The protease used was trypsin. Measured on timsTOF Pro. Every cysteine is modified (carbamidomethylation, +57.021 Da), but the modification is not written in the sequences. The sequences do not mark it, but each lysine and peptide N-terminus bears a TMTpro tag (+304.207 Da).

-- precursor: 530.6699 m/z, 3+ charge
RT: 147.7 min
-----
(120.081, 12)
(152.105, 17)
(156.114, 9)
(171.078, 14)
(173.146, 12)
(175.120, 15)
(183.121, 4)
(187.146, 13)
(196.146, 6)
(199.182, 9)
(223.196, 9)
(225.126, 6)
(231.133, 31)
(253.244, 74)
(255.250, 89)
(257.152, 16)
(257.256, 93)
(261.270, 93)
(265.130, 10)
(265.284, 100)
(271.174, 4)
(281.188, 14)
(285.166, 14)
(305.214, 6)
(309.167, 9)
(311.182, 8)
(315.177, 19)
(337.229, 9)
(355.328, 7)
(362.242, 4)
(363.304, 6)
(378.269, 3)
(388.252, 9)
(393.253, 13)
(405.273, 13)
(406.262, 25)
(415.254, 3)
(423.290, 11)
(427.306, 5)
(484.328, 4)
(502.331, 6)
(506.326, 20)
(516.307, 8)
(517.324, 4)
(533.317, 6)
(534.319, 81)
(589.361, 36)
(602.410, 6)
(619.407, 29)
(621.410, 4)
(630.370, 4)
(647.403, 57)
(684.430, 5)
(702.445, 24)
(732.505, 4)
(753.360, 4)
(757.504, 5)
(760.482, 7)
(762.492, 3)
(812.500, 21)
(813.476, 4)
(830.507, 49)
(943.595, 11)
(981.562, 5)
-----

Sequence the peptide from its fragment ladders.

The 3+ precursor ion, m/z 530.6699, has neutral mass 1588.988 Da.

y ions in order from the C-terminus, measured from water plus a proton (19.018):
y1 175.120: +156.102 = R
y? 502.331: +327.211 = an unread stretch
y? 589.361: +87.030 = S
y? 702.445: +113.084 = L/I
y? 830.507: +128.062 = Q
y? 943.595: +113.088 = L/I
Gap between the last y ion and the whole peptide (MH+): 646.40 = possibly R + W, after taking off the terminal +304.21 (order not shown)

b series from the N-terminal end, starting value H+ (1.007):
b1 406.262: +405.255 = T with the terminal +304.21
b2 534.319: +128.057 = Q
b3 647.403: +113.084 = L/I
b4 760.482: +113.079 = L/I

What the steps support is TQLLQLS[gap 327.211]R; they leave the rest open. L stands for leucine or isoleucine, which have the same mass.

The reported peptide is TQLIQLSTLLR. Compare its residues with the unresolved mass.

Gap 327.211 -> TLL (327.216)
The whole peptide comes to 1588.984 Da, against 1588.988 measured.

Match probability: 99%
Identified fragments:
y1 175.120
y2-NH3 271.174
cleaved tag 305.214
a1 378.269
b1 406.262
LSTL internal 415.254
y4-H2O 484.328
y4 502.331
a2 506.326
b2-H2O 516.307
b2 534.319
y5 589.361
a3 619.407
b3-NH3 630.370
b3 647.403
y6-H2O 684.430
y6 702.445
b4 760.482
y7-H2O 812.500
y7-NH3 813.476
y7 830.507
y8 943.595